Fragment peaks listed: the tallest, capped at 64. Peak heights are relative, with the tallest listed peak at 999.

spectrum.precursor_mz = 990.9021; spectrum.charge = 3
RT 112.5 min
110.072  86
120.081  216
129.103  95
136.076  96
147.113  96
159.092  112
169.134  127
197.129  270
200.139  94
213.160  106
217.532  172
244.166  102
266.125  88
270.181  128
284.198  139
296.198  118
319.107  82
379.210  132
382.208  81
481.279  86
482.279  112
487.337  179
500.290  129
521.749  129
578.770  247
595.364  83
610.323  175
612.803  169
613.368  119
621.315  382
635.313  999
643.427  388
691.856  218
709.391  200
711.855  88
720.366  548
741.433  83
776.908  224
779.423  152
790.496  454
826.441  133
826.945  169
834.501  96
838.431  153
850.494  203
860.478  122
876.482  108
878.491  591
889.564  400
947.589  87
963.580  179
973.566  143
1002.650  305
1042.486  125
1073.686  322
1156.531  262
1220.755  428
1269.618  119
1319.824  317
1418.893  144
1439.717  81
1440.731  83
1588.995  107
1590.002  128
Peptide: PVVGQEVEGM(ox)NILGLVVFAIVFGVALRK
Probability correct: 65%
Alternatives: VPVGQEVEGM(ox)NILGLVVFAIVFGVALRK - 10%
Labelled peaks for the leading candidate: 120.081 (imm F), 129.103 (y1-H2O), 147.113 (y1), 169.134 (a2), 197.129 (b2), 200.139 (y3-NH3²⁺), 213.160 (int. LV), 270.181 (int. GLV), 284.198 (int. ILG), 296.198 (b3), 319.107 (int. GM(ox)N), 481.279 (b5), 487.337 (y4), 610.323 (b6), 643.427 (y6), 709.391 (b7), 790.496 (y7), 838.431 (b8), 889.564 (y8), 1002.650 (y9), 1042.486 (b10), 1073.686 (y10), 1156.531 (b11), 1220.755 (y11), 1269.618 (b12), 1319.824 (y12), 1418.893 (y13), 1439.717 (b14), 1440.731 (b14 M+1), 1588.995 (y15), 1590.002 (y15 M+1)

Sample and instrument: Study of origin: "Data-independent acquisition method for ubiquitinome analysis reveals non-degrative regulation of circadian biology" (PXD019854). The material is from Homo sapiens. Sample details: strain: U2OS; material: cells; treatment: MG132 (proteasome inhibitor); dose: 10 µM; time: 4 h; medium: DMEM with 10% fetal bovine serum; extract: diGly (K-ε-GG) antibody enrichment; fraction: pool P1. Proteins were subjected to digestion with trypsin. Instrument: Q Exactive, HCD.